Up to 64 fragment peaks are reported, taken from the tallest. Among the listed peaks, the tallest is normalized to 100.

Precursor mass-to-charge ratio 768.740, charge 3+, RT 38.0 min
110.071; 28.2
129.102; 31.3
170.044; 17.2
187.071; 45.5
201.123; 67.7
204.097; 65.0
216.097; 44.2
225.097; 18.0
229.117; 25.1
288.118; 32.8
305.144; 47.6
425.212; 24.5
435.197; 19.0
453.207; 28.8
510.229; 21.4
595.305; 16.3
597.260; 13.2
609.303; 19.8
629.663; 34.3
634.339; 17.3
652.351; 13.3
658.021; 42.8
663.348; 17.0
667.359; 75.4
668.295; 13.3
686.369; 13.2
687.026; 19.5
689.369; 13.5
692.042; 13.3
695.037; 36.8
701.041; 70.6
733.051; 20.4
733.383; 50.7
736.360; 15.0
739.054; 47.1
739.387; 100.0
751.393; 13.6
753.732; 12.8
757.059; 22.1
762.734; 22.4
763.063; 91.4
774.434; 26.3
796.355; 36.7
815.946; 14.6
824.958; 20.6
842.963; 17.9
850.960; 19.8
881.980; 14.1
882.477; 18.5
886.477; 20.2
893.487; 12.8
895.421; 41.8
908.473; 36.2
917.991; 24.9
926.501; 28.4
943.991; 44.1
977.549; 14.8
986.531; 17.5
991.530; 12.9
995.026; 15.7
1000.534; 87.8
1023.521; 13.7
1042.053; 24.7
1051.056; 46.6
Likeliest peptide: DLSHGSAQVKGHGKKVADALTNA, probability 0.99
Modifications: none
Molecular formula: C97H162N32O33
Calculated monoisotopic mass: 2303.1982 Da
Matched intensity: 54%
Bond coverage: 15 of 22
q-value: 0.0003
Species: Homo sapiens
Fragment ions:
mz,ion
763.063,parent-NH3^3
1000.534,b20^2
201.123,a2
204.097,y2
305.144,y3
1051.056,b21^2
187.071,y2-NH3
216.097,internal TN
943.991,b19^2
895.421,b9
796.355,b8
908.473,b18^2
288.118,y3-NH3
453.207,b4
926.501,y19^2
110.071,Imm-H
229.117,b2
917.991,y19-NH3^2
1042.053,b21-H2O^2
425.212,a4
762.734,parent-H2O^3
510.229,b5
609.303,b12^2
850.960,b17^2
435.197,b4-H2O
225.097,internal SH
995.026,y20^2
1023.521,b10
668.295,b7
597.260,b6
991.530,b20-H2O^2

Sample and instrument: The sample was taken from Homo sapiens. These are peptides measured without any protease digest. The peptide ions were fragmented by HCD; the mass spectrometer was LTQ Orbitrap.